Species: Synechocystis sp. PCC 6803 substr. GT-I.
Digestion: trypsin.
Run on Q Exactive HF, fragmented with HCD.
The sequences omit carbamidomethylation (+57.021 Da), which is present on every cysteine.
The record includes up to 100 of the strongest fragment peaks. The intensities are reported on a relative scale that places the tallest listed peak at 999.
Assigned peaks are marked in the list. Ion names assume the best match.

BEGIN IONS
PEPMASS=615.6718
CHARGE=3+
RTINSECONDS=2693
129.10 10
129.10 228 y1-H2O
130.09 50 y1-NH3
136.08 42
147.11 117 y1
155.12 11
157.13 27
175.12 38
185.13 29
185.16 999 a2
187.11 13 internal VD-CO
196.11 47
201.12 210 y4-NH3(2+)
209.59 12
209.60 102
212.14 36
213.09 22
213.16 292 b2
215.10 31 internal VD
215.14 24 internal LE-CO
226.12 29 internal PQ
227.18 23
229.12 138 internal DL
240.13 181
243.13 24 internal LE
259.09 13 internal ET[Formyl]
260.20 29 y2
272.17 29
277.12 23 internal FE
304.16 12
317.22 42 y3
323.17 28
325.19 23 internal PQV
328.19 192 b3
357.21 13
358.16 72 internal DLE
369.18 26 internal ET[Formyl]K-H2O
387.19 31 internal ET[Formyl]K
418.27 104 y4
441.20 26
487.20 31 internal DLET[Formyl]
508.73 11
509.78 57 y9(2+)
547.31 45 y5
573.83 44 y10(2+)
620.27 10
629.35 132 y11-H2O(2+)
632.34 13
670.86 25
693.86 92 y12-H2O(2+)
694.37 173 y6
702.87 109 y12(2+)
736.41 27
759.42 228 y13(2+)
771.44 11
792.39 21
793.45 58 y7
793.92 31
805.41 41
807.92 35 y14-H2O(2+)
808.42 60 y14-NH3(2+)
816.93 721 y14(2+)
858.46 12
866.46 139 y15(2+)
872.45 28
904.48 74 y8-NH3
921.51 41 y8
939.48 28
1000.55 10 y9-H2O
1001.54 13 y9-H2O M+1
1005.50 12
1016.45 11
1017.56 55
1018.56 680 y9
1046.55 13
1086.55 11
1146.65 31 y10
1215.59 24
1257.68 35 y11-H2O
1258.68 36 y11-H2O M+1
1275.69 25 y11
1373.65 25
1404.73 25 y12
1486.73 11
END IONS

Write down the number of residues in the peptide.
16 residues long.

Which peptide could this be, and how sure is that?
LVDLET[Formyl]KPQVFETGIK
Certainty: fairly high

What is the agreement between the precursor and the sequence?
Calculated m/z 615.6717 implies an error of +0.2 ppm.

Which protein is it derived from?
ATP synthase subunit beta (atpD, P26527), residues 129 to 144.